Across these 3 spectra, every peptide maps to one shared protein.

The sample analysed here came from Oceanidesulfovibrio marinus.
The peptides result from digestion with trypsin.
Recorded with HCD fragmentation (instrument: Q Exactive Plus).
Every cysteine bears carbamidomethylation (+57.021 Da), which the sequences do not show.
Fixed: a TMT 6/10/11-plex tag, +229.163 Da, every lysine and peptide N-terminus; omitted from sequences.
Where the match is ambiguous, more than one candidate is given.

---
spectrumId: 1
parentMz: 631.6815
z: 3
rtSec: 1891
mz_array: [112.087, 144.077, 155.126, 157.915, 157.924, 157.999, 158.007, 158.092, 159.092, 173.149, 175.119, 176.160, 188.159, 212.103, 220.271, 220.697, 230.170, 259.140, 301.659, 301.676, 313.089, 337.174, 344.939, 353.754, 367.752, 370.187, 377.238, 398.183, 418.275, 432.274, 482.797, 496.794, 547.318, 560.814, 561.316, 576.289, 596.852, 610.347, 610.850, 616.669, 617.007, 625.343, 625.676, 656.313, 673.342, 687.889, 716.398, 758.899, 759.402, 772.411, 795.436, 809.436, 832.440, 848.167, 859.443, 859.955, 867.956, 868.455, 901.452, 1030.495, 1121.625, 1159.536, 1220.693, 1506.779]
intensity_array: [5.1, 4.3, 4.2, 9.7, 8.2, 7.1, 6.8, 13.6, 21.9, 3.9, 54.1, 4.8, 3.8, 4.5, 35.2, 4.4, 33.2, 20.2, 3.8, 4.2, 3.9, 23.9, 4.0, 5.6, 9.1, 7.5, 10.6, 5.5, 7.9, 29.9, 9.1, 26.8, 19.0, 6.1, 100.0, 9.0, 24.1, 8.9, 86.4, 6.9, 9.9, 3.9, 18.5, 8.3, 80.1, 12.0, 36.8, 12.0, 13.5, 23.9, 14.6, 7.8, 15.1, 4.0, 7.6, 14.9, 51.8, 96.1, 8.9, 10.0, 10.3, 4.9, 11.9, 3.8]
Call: FKEEEVPGGWTR
Confidence in the match: 99%
Assigned peaks:
175.12 → y1
576.29 → y5
673.34 → y6
337.17 → y6²⁺
772.41 → y7
901.45 → y8
1030.50 → y9
1159.54 → y10
758.90 → y11²⁺
377.24 → b1
367.75 → b2²⁺
432.27 → b3²⁺
496.79 → b4²⁺
1121.63 → b5
561.32 → b5²⁺
1220.69 → b6
610.85 → b6²⁺
687.89 → b8²⁺
716.40 → b9²⁺
809.44 → b10²⁺
859.96 → b11²⁺
158.09 → y1-NH3
259.14 → y2-NH3
656.31 → y6-NH3
625.68 → precursor-H2O³⁺
212.10 → PGG internal
398.18 → PGGW internal
112.09 → R-NH3 immonium
159.09 → W immonium
230.17 → whole tag
759.40 → y11²⁺ isotope

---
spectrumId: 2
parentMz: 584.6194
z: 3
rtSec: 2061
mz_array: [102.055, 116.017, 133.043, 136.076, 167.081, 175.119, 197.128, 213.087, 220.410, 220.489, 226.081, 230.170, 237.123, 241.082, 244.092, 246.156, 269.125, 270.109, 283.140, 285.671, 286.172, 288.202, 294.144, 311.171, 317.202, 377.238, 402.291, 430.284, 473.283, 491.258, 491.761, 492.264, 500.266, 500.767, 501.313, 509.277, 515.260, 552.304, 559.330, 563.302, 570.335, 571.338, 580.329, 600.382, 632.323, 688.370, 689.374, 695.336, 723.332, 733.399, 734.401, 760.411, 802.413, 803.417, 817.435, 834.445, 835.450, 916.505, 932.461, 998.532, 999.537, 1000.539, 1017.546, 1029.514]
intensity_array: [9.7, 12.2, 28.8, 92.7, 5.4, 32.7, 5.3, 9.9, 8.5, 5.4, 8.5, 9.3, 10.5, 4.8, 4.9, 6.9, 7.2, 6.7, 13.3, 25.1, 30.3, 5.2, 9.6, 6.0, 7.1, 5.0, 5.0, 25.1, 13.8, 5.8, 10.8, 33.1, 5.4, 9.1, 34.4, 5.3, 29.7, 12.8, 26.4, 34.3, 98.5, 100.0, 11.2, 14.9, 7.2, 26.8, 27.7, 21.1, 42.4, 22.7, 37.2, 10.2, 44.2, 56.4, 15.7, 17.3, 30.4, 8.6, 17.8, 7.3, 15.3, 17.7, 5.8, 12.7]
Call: FDACPN[+0.9840]GCVAAIAR
Confidence in the match: 99%
Assigned peaks:
175.12 → y1
246.16 → y2
501.31 → y5
600.38 → y6
760.41 → y7
817.44 → y8
932.46 → y9
1029.51 → y10
515.26 → y10²⁺
377.24 → b1
492.26 → b2
563.30 → b3
723.33 → b4
695.34 → a4
270.11 → PN[+0.9840]G internal
133.04 → C(cam) immonium
230.17 → whole tag

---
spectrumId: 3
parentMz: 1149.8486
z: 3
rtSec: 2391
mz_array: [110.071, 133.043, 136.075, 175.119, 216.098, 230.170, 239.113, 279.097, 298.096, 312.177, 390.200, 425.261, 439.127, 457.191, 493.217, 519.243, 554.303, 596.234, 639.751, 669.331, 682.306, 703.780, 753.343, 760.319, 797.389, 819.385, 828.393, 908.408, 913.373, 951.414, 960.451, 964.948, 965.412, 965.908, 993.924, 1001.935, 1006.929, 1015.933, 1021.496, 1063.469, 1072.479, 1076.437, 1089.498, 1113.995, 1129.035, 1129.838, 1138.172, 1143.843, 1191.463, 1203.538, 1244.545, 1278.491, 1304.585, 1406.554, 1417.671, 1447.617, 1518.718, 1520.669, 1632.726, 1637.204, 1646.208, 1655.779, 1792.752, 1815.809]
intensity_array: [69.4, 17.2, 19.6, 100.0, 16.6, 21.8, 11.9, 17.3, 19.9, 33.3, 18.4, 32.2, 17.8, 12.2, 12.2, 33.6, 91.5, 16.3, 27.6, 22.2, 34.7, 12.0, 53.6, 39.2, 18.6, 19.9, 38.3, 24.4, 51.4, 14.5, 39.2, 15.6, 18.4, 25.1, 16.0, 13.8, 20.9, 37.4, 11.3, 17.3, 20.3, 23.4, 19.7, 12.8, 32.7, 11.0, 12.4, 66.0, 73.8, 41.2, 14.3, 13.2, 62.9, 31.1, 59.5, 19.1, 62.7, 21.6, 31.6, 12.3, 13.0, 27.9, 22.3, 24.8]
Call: CEYACYDSQLLCHTLTNEYQDELHR
Confidence in the match: 99%
Assigned peaks:
175.12 → y1
312.18 → y2
425.26 → y3
554.30 → y4
669.33 → y5
797.39 → y6
960.45 → y7
1089.50 → y8
1203.54 → y9
1304.59 → y10
1417.67 → y11
1518.72 → y12
1655.78 → y13
828.39 → y13²⁺
1815.81 → y14
908.41 → y14²⁺
964.95 → y15²⁺
1021.50 → y16²⁺
1129.04 → y18²⁺
390.20 → b1
519.24 → b2
682.31 → b3
753.34 → b4
913.37 → b5
1076.44 → b6
1191.46 → b7
1278.49 → b8
1406.55 → b9
1632.73 → b11
1792.75 → b12
965.41 → b13²⁺
1015.93 → b14²⁺
1072.48 → b15²⁺
1244.55 → b18²⁺
1447.62 → b21²⁺
1637.20 → b24²⁺
819.39 → y13-H2O²⁺
1520.67 → y24-H2O²⁺
1006.93 → b14-H2O²⁺
1063.47 → b15-H2O²⁺
1114.00 → b16-H2O²⁺
1143.84 → precursor-H2O³⁺
216.10 → SQ internal
239.11 → HT internal
279.10 → YD internal
298.10 → CH internal
439.13 → CYD internal
110.07 → H immonium
133.04 → C(cam) immonium
136.08 → Y immonium
230.17 → whole tag
965.91 → b13²⁺ isotope

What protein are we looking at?
Dissimilatory-type sulfite reductase subunit alpha (dsrA, A0A6P1ZMT0).

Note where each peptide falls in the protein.
CEYACYDSQLLCHTLTNEYQDELHR (183-207), FDACPNGCVAAIAR (218-231), FKEEEVPGGWTR (415-426).

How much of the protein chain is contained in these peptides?
51 of 437 residues; coverage 12%.